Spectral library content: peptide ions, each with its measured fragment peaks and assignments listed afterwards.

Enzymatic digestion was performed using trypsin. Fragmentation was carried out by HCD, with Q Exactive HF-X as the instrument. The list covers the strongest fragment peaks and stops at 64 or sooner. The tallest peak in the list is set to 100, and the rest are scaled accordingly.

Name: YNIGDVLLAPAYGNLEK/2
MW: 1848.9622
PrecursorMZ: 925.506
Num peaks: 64
120.0825 20
129.1040 9 y_1-18
136.0775 25 imm. Y
143.1199 10 internal IG-28
147.1146 14 y_1
171.1151 11 internal IG
173.1313 7
191.1196 7
199.1831 20 internal LL-28
219.1148 6
227.1785 16 internal LL
228.1369 8 internal NI
233.0946 6
261.0901 7 b_2-17
278.1167 65 b_2
286.1436 10 internal IGD
291.1754 8
310.2163 20
315.2313 15
317.2214 9
328.2270 16
357.2170 7
385.2122 13 internal IGDV
391.2054 8 b_3
409.2867 9
498.2980 7
504.2648 7
546.2225 8 b_5-17
560.3141 9 y_5
563.2469 10 b_5
598.3997 13
616.3139 6 internal PAYGNL
621.2913 16
621.7944 18
634.3223 6
635.3712 11 y_12-18^2
645.2960 10 b_6-17
656.8133 14
657.3128 18
662.3181 7 b_6
692.3318 9
692.8346 12
723.3756 11 y_6
758.3765 11 b_7-17
775.4074 8 b_7
886.5037 7
891.4681 100 y_8
908.4678 7
961.0280 29
962.5061 67 y_9
1000.5414 19
1071.5830 14
1072.5859 15
1075.5924 43 y_10
1188.6766 33 y_11
1218.6387 6
1219.6398 7
1221.6548 22
1233.6649 12
1287.7466 10 y_12
1290.6876 6 b_12
1383.6570 8
1384.6583 11
1459.8019 16 y_14
Est. probability: 99%

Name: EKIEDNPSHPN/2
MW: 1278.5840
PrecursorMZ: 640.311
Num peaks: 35
108.9522 12
112.0521 19
116.0555 13
118.9004 14
129.1042 75
131.0552 15
136.0644 22
207.9311 13
213.0914 14 y_2-17
218.4307 31
222.1272 15
230.1165 100 y_2
240.1370 71 b_2-18
258.1478 32 b_2
297.3554 17
300.9406 53
304.1654 17
371.2343 25 b_3
410.4057 14
417.7553 31
417.8105 26
524.7324 17
551.2679 26 y_5
582.3142 17
631.3075 28 precursor-18^2
665.3083 27 y_6
732.0201 17
741.4879 15
742.3679 18
909.3752 19 y_8
915.9205 15
1022.4678 30 y_9
1032.4948 21 b_9-18
1048.4529 31
1050.4871 29
Est. probability: 99%

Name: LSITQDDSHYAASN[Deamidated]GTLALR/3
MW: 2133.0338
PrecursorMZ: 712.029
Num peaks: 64
101.0724 6 imm. Q
110.0728 9 imm. H
120.0825 13
129.1038 8
136.0775 23 imm. Y
147.1149 8
155.1199 6
173.1307 46 a_2
175.1210 17 y_1
183.1156 6 b_2-18
187.1104 6
187.1465 9 internal IT-28
191.1206 7
201.1258 54 b_2
215.1415 22 internal IT
218.1528 7
219.1158 7
225.1017 5 internal SH
230.1167 8 internal TQ
265.1220 6
274.1907 31
293.1172 5
296.2006 26 b_3-18
302.1757 5 internal SIT
359.2442 9 y_3
397.2521 5 b_4-18
415.2606 8 b_4
466.2466 6
472.3322 5 y_4
484.2827 26
573.3839 5 y_5
579.3384 6
630.4016 40 y_6
637.8362 8 y_12^2
681.3532 10 y_13^2
684.2628 7
708.3730 5
738.8647 9 y_14^2
745.4299 27 y_7
761.4219 5
763.3432 5
764.3531 6
796.3806 22 y_15^2
832.4625 38 y_8
847.3267 11
848.3574 5
851.4016 12 y_16-18^2
851.8995 29 y_16-17^2
860.4069 19 b_8
871.4561 8
892.4170 5
901.9285 13 y_17-18^2
903.5018 34 y_9
910.9348 100 y_17^2
918.3633 8
947.4940 5
958.4819 5 y_18-18^2
967.4799 30 y_18^2
974.5378 45 y_10
989.4001 7
1001.9896 6 y_19-18^2
1010.9958 35 y_19^2
1137.6055 26 y_11
1180.5566 5
Est. probability: 99%

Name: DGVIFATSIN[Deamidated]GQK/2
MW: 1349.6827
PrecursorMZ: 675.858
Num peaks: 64
101.0726 17 imm. Q
104.0545 15
120.0823 33 imm. F
129.1039 38 y_1-18
130.0879 13 y_1-17
136.0774 29
147.1147 31 y_1
173.1306 15
175.1216 11
201.1258 58
210.0279 12
215.1419 36
229.1204 14
233.1671 12
234.1488 13
240.1369 11
243.1371 35
244.1320 28 a_3
257.1638 16 y_2-18
258.1476 51 y_2-17
261.1599 23
272.1275 100 b_3
273.1264 13
275.1748 42 y_2
298.1198 13
305.1863 24
332.1982 23 y_3
346.2142 14
356.1621 15
371.2327 14
373.2301 18
383.1693 11
384.1553 14
385.2176 13
401.1821 28
403.2357 32
418.2097 13
418.2723 13
434.2410 18
442.2712 11
447.2253 42 y_4
489.3096 13
511.2231 13
521.2787 44
529.2383 18
560.3113 10 y_5
590.3342 57
647.3437 15 y_6
657.3261 19
658.3260 29
703.4189 31
719.8916 24
722.3991 16
748.3950 26 y_7
774.4588 26
787.4336 14
819.4326 38 y_8
875.5060 28
892.5079 10
934.5128 10
966.5010 59 y_9
976.5555 28
1079.5845 18 y_10
1107.5939 18
Est. probability: 99%